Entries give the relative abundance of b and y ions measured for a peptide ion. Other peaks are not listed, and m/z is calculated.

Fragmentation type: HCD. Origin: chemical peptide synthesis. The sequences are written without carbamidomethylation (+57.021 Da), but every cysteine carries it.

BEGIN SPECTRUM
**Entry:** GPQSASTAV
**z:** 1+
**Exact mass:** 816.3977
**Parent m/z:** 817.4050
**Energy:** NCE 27
|| mass || Abundance (%) || Ion ||
|| 700.326 || 100 || b8 ||
|| 441.209 || 89 || b5 ||
|| 629.289 || 56 || b7 ||
|| 528.241 || 55 || b6 ||
|| 370.172 || 33 || b4 ||
|| 283.140 || 31 || b3 ||
|| 535.272 || 14 || y6 ||
|| 663.331 || 7 || y7 ||
|| 760.384 || 6 || y8 ||
|| 155.081 || 5 || b2 ||
|| 377.203 || 4 || y4 ||
|| 448.240 || 4 || y5 ||
|| 290.171 || 3 || y3 ||
|| 189.123 || 2 || y2 ||
END SPECTRUM

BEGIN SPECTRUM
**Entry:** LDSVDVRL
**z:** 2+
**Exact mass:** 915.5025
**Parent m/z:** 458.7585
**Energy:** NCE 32
|| mass || Abundance (%) || Ion ||
|| 387.271 || 100 || y3 ||
|| 688.399 || 89 || y6 ||
|| 803.426 || 62 || y7 ||
|| 502.298 || 52 || y4 ||
|| 229.118 || 36 || b2 ||
|| 785.415 || 14 || b7 ||
|| 601.367 || 13 || y5 ||
|| 316.150 || 7 || b3 ||
|| 288.203 || 6 || y2 ||
|| 132.102 || 2 || y1 ||
|| 393.211 || 2 || b7++ ||
END SPECTRUM

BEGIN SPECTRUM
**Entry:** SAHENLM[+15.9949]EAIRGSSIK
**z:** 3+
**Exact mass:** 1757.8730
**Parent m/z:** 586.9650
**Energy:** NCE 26
|| mass || Abundance (%) || Ion ||
|| 732.380 || 100 || y13++ ||
|| 667.858 || 57 || y12++ ||
|| 147.113 || 43 || y1 ||
|| 296.135 || 43 || b3 ||
|| 750.349 || 43 || b14++ ||
|| 800.909 || 29 || y14++ ||
|| 425.178 || 14 || b4 ||
END SPECTRUM

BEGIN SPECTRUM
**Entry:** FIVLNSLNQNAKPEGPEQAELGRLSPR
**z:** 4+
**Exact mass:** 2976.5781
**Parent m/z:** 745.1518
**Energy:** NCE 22
|| mass || Abundance (%) || Ion ||
|| 836.106 || 100 || b23+++ ||
|| 906.482 || 96 || y25+++ ||
|| 873.801 || 92 || b24+++ ||
|| 835.765 || 72 || y23+++ ||
|| 873.460 || 65 || y24+++ ||
|| 261.160 || 58 || b2 ||
|| 360.228 || 33 || b3 ||
|| 797.751 || 26 || y22+++ ||
|| 818.426 || 17 || y15++ ||
|| 768.740 || 15 || y21+++ ||
|| 731.045 || 14 || y20+++ ||
|| 473.312 || 10 || b4 ||
|| 545.953 || 4 || y15+++ ||
|| 587.355 || 4 || b5 ||
|| 588.651 || 3 || y16+++ ||
|| 650.345 || 3 || y18+++ ||
|| 674.387 || 3 || b6 ||
|| 693.031 || 3 || y19+++ ||
|| 705.378 || 3 || y13++ ||
END SPECTRUM

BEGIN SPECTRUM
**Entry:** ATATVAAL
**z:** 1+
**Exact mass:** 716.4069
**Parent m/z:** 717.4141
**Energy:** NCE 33
|| mass || Abundance (%) || Ion ||
|| 345.177 || 100 || b4 ||
|| 173.092 || 84 || b2 ||
|| 444.245 || 41 || b5 ||
|| 203.139 || 31 || y2 ||
|| 244.129 || 31 || b3 ||
|| 515.282 || 31 || b6 ||
|| 274.176 || 16 || y3 ||
|| 586.320 || 12 || b7 ||
|| 132.102 || 9 || y1 ||
END SPECTRUM

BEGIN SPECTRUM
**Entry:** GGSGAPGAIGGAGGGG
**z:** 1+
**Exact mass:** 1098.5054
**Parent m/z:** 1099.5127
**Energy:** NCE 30
|| mass || Abundance (%) || Ion ||
|| 432.184 || 100 || y7 ||
|| 668.336 || 91 || b9 ||
|| 545.268 || 50 || y8 ||
|| 770.379 || 42 || y11 ||
|| 725.358 || 38 || b10 ||
|| 555.252 || 37 || b8 ||
|| 853.416 || 30 || b12 ||
|| 375.162 || 27 || y6 ||
|| 782.379 || 25 || b11 ||
|| 330.141 || 20 || b5 ||
|| 247.104 || 19 || y4 ||
|| 967.459 || 15 || b14 ||
|| 910.438 || 13 || b13 ||
|| 427.194 || 12 || b6 ||
|| 318.141 || 8 || y5 ||
|| 484.215 || 7 || b7 ||
END SPECTRUM

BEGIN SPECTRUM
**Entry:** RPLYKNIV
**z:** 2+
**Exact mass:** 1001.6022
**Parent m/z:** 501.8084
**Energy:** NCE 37
|| mass || Abundance (%) || Ion ||
|| 658.404 || 100 || b5 ||
|| 530.309 || 54 || b4 ||
|| 772.446 || 54 || b6 ||
|| 386.727 || 45 || b6++ ||
|| 367.245 || 19 || b3 ||
|| 231.170 || 10 || y2 ||
|| 443.269 || 10 || b7++ ||
|| 118.086 || 7 || y1 ||
|| 254.161 || 6 || b2 ||
|| 329.705 || 5 || b5++ ||
|| 473.308 || 2 || y4 ||
END SPECTRUM

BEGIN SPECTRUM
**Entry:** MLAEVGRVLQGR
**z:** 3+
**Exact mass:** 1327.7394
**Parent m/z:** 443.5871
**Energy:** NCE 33
|| mass || Abundance (%) || Ion ||
|| 542.815 || 100 || y10++ ||
|| 599.357 || 47 || y11++ ||
|| 442.775 || 18 || y8++ ||
|| 507.296 || 13 || y9++ ||
|| 245.132 || 6 || b2 ||
|| 393.241 || 4 || y7++ ||
|| 572.352 || 4 || y5 ||
|| 175.119 || 3 || y1 ||
|| 473.283 || 3 || y4 ||
|| 232.140 || 2 || y2 ||
|| 360.199 || 2 || y3 ||
|| 316.169 || 1 || b3 ||
END SPECTRUM

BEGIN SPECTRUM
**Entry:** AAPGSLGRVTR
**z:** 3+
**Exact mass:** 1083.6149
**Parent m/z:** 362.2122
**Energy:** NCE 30
|| mass || Abundance (%) || Ion ||
|| 423.251 || 100 || y8++ ||
|| 471.778 || 54 || y9++ ||
|| 394.741 || 14 || y7++ ||
|| 175.119 || 13 || y1 ||
|| 143.081 || 10 || b2 ||
|| 351.224 || 3 || y6++ ||
|| 240.134 || 2 || b3 ||
|| 276.167 || 2 || y2 ||
|| 375.235 || 2 || y3 ||
|| 294.682 || 1 || y5++ ||
|| 507.296 || 1 || y10++ ||
END SPECTRUM

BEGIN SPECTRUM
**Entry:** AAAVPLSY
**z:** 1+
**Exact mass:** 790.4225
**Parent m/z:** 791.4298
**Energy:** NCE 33
|| mass || Abundance (%) || Ion ||
|| 479.250 || 100 || y4 ||
|| 214.119 || 66 || b3 ||
|| 269.113 || 29 || y2 ||
|| 313.187 || 12 || b4 ||
|| 143.081 || 11 || b2 ||
|| 382.197 || 7 || y3 ||
|| 182.081 || 4 || y1 ||
|| 410.240 || 4 || b5 ||
|| 578.318 || 4 || y5 ||
END SPECTRUM

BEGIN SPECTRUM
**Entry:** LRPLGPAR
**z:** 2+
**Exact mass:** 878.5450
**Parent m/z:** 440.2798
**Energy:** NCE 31
|| mass || Abundance (%) || Ion ||
|| 610.367 || 100 || y6 ||
|| 175.119 || 27 || y1 ||
|| 270.192 || 24 || b2 ||
|| 305.687 || 20 || y6++ ||
|| 537.351 || 12 || b5 ||
|| 705.441 || 12 || b7 ||
|| 400.230 || 10 || y4 ||
|| 383.738 || 8 || y7++ ||
|| 513.314 || 5 || y5 ||
|| 317.705 || 3 || b6++ ||
|| 480.329 || 3 || b4 ||
|| 343.209 || 2 || y3 ||
|| 353.224 || 1 || b7++ ||
END SPECTRUM